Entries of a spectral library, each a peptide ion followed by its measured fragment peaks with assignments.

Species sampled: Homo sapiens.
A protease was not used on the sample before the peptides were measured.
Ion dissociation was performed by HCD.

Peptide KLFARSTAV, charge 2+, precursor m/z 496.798
101.107:6 [a1]
110.071:6
112.076:2
115.087:2
118.087:6 [y1]
120.081:6 [imm(F)]
129.102:72
147.113:2
152.143:2
171.088:7
173.128:2
189.123:4 [y2]
197.165:17
209.103:3
211.119:2
214.192:6 [a2]
215.139:2
224.176:5 [b2-H2O]
225.160:3 [b2-NH3]
231.149:1
233.165:4 [internal-LF-CO]
242.186:5 [b2]
261.160:3 [internal-LF]
358.190:5
372.227:2 [b3-NH3]
375.214:4 [internal-FAR]
381.188:2
388.742:2
415.746:1
424.259:3
427.208:1
438.258:2 [b8 2+]
447.262:2
479.275:3
488.297:3 [internal-LFAR]
505.272:2
516.276:3 [y5-NH3]
517.286:2
528.254:2
533.304:4 [y5]
535.301:2
563.293:2
572.369:2
604.341:19 [y6]
607.335:2
634.337:2
652.342:11
676.381:2
707.378:3
719.420:3
733.399:4 [y7-H2O]
734.392:2
747.415:3
751.410:100 [y7]
765.422:8
776.476:2 [a7]
804.479:2 [b7]
820.474:4
830.484:1
846.478:3 [y8-H2O]
847.514:4
864.495:83 [y8]
874.476:6
875.494:4
Estimated confidence: 99%

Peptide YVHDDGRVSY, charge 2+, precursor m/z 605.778
110.071:100 [imm(H)]
127.272:3
128.406:4
134.550:3
136.076:81 [imm(Y)]
139.423:4
146.144:3
160.783:4
160.856:3
163.195:3
166.061:11
178.726:3
181.107:4
182.081:6 [y1]
187.034:3
209.140:4 [internal-VH-CO]
217.886:3
235.144:36 [a2]
235.714:3
237.134:9 [internal-VH]
253.093:17 [internal-HD]
269.114:7 [y2]
295.677:3
316.563:3
356.209:6
384.074:4
385.456:4
391.404:3
393.179:25
400.199:7 [b3]
409.811:4
418.241:6
427.159:4
442.716:4
463.292:4
474.713:77 [y8 2+]
514.011:3
550.494:4
564.228:3
581.304:30 [y5]
648.299:9
685.860:4
696.329:34 [y6]
739.597:4
771.763:4
776.679:4
785.357:6
793.354:6 [y7-H2O]
811.359:90 [y7]
854.570:6
874.337:4
908.523:4
910.186:3
918.417:3
940.280:3
948.422:48 [y8]
955.287:4
1040.288:4
1086.058:4
1157.234:4
1190.056:4
1190.892:4
Estimated confidence: 99%

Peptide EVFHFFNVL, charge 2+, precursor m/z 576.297
102.490:4
103.162:3
110.071:46 [imm(H)]
118.559:4
119.847:3
120.081:50 [imm(F)]
130.098:4
132.102:24 [y1]
132.597:3
136.185:3
138.951:3
166.062:4
167.775:3
172.931:3
183.112:18
186.123:6
193.829:4
198.299:3
201.123:19 [a2]
211.107:6 [b2-H2O]
217.249:3
229.118:11 [b2]
231.168:4 [y2]
236.027:4
257.140:18
264.611:4
268.106:6
281.116:3
285.134:33
295.181:3
314.123:4
384.202:7 [internal-VFH]
392.292:4
410.305:100
412.729:6
432.203:16 [internal-FHF]
467.243:16
476.816:4
485.250:18 [a4]
495.235:23 [b4-H2O]
513.245:31 [b4]
543.238:4
546.245:4 [internal-HFFN]
609.633:4
614.307:5
632.321:10 [a5]
642.306:11 [b5-H2O]
660.316:27 [b5]
686.490:4
693.316:8
714.387:4
780.403:7
789.373:4 [b6-H2O]
790.363:5
807.388:11 [b6]
808.393:13
895.074:4
903.433:6
904.416:4
914.829:6
921.426:6 [b7]
922.437:15
923.417:4
1154.573:4
Estimated confidence: 99%

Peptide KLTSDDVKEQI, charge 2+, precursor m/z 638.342
101.071:5 [imm(Q)]
101.107:9 [a1]
102.055:9 [imm(E)]
120.081:15
129.066:5
129.102:100
132.102:6 [y1]
136.076:19
147.076:4
161.092:4
185.128:4
195.112:6
197.128:7
197.165:19
214.191:9 [a2]
215.139:4
224.175:7 [b2-H2O]
225.160:6 [b2-NH3]
228.171:4
240.097:8
240.134:6
242.150:15 [y2-H2O]
242.186:7 [b2]
243.133:16 [y2-NH3]
258.109:7
260.160:5 [y2]
283.143:4
318.094:9 [internal-SDD]
343.237:5 [b3]
354.166:4
386.206:4 [internal-KEQ]
389.167:4
401.127:4
417.161:6 [internal-SDDV]
419.140:25 [internal-TSDD]
490.214:11
500.201:5
500.276:4 [y4-NH3]
517.299:16 [y4]
518.207:10
532.227:6
553.297:14
610.371:4
616.370:5 [y5]
656.292:4
660.319:9 [b6]
731.399:9 [y6]
757.346:6
759.383:14 [b7]
766.397:5
775.351:11
810.939:5
842.941:4
870.424:4
887.492:5 [b8]
888.445:6
892.468:5
903.419:6
904.411:3
964.499:5
1016.516:6 [b9]
1017.515:6 [b9 13C]
1034.492:9 [y9]
1127.569:4 [b10-NH3]
Estimated confidence: 99%

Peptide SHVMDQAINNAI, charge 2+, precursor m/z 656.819
101.956:9
102.055:8
104.330:8
114.885:8
120.081:10
123.705:8
125.767:7
129.102:17
132.101:20 [y1]
138.726:8
149.886:8
168.101:16
208.071:14
225.098:100 [b2]
229.093:29 [internal-NN]
244.092:17 [internal-DQ]
266.884:10
314.877:10
324.167:54 [b3]
365.668:10
396.187:10
443.270:11
455.206:24 [b4]
490.284:19
498.483:14
509.798:9
528.780:9
570.235:30 [b5]
571.361:27
587.267:23
638.411:29
698.294:57 [b6]
737.646:10
741.343:20
769.332:72 [b7]
822.087:10
825.607:9
871.609:14
882.410:16 [b8]
888.586:10
894.046:10
1086.286:16
1152.791:11
1207.598:10 [y11-H2O]
1254.478:10
Estimated confidence: 99%